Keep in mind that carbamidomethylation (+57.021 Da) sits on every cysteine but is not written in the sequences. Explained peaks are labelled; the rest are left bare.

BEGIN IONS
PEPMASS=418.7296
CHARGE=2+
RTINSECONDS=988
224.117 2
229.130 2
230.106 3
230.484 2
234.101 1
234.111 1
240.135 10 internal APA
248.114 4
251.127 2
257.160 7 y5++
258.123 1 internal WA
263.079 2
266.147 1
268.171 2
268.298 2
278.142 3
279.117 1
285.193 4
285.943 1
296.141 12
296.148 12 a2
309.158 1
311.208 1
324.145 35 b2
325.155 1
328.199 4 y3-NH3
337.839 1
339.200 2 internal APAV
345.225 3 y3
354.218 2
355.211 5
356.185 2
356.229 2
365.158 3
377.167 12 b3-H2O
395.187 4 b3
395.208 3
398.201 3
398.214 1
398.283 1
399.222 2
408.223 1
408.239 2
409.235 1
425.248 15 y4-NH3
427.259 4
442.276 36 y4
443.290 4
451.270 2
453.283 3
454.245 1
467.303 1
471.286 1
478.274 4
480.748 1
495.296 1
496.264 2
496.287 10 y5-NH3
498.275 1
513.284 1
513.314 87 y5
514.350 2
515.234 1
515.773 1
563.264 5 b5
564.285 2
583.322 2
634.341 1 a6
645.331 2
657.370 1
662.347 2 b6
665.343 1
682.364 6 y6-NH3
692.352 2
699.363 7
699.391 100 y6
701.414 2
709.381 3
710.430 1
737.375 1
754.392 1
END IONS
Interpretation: HWAPAVR (prob. 0.99)
Modifications: none
Error: -0.8 ppm
Cleavages seen: 6 of 6
Observed mass: 835.445 Da

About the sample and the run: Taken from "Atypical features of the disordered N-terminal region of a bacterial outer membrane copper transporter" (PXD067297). Sampled organism(s): Caulobacter vibrioides NA1000. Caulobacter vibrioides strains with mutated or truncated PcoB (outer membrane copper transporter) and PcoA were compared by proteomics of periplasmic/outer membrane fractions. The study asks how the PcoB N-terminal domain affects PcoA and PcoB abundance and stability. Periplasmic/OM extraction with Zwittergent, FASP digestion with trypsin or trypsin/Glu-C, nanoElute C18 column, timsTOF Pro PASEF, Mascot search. Sample details: strain: NA1000; medium: PYE. Proteins were subjected to digestion with trypsin. Recorded on timsTOF Pro.